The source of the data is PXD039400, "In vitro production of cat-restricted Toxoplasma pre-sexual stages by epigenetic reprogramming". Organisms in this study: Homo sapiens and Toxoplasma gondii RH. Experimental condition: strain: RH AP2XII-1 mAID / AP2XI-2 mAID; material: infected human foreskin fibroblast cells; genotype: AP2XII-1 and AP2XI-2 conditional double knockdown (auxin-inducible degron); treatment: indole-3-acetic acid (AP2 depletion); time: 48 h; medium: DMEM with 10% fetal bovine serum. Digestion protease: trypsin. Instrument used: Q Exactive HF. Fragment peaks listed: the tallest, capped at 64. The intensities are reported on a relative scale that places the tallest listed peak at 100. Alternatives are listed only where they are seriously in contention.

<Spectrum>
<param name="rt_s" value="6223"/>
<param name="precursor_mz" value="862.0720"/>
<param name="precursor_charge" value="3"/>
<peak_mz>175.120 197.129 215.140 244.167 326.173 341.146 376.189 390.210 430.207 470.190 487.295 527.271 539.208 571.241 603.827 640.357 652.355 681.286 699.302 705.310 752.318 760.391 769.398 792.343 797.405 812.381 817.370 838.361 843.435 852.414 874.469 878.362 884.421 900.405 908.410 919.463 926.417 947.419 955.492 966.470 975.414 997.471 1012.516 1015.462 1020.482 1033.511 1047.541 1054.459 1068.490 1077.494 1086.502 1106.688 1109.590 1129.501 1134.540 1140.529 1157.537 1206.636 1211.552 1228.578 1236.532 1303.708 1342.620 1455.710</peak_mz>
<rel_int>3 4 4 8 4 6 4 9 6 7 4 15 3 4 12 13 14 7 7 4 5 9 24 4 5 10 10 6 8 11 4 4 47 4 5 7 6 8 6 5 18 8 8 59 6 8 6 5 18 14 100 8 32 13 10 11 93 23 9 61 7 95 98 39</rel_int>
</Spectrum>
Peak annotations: y1 = 175.120 | y3 = 390.210 | y4 = 527.271 | y5 = 640.357 | y6 = 769.398 | y7 = 884.421 | y8 = 1015.462 | y9 = 1086.502 | y10 = 1157.537 | y11 = 1228.578 | y12 = 1342.620 | y13 = 1455.710 | y19++ = 1077.494 | b2 = 215.140 | b8 = 900.405 | b10 = 1129.501 | y8-H2O = 997.471 | y9-H2O = 1068.490 | y10-NH3 = 1140.529 | y11-NH3 = 1211.552 | b2-H2O = 197.129 | b3-H2O = 326.173 | int(PNE) = 341.146 | int(PNEE) = 470.190 | int(PNEET) = 571.241
Proposed sequence: LTESPNEETQLNAAAMDELHSQR, 0.99
Modifications: none
Elemental formula: C105H170N32O42S
Error: +2.7 ppm
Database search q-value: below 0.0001
Taxon: Toxoplasma gondii
Residues whose order the peaks leave open: L1-T2, E3-S4, P5-E8, T9-Q10, S21-Q22